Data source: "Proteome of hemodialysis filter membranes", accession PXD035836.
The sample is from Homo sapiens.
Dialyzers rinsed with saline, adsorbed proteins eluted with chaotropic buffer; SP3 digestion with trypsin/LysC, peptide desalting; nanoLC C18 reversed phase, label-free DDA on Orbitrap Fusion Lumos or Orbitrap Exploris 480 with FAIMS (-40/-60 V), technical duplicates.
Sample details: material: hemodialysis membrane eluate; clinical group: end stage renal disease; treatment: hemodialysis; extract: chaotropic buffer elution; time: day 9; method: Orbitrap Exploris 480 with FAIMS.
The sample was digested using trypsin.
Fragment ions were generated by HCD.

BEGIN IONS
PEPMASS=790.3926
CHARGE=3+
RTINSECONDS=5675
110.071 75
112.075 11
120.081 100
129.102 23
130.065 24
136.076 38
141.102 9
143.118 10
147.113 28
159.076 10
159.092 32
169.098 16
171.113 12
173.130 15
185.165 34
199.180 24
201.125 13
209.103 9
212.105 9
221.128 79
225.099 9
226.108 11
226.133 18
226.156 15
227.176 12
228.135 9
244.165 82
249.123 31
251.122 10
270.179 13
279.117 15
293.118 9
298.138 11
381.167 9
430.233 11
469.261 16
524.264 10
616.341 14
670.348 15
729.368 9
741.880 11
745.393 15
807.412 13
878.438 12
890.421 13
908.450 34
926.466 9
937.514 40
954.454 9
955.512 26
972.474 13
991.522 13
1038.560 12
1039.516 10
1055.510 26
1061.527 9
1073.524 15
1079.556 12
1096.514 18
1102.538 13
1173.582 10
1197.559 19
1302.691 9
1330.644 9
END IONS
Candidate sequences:
  TFMVIHGWTVTGMYESWVPK | 99%
Mods: none; Chemical formula: C112H161N25O28S2; Share of listed intensity explained: 59%; Bond coverage: 12 of 19; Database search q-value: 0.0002; From protein: Lipoprotein lipase (LPL, P06858); Location: 75-94; Taxon: Homo sapiens; Precursor neutral mass: 2368.156 Da; Order not fixed by the main ion series: T1-F2, M3-H6, G7-W8, S16-V18
Explained peaks:
110.071  imm. H
120.081  imm. F
129.102  y1-H2O+
136.076  imm. Y
147.113  y1+
159.076  int(TG)
159.092  imm. W
173.130  int(TV-CO)
201.125  int(TV)
221.128  a2+
226.156  y2-H2O+
244.165  y2+
249.123  b2+
251.122  int(FM-CO)
279.117  int(FM)
381.167  int(HGW)
616.341  y5+
729.368  b6+
745.393  y6+
908.450  y7+
954.454  b8-H2O+
972.474  b8+
1055.510  b9-H2O+
1073.524  b9+
1096.514  y9+
1197.559  y10+
1330.644  b12+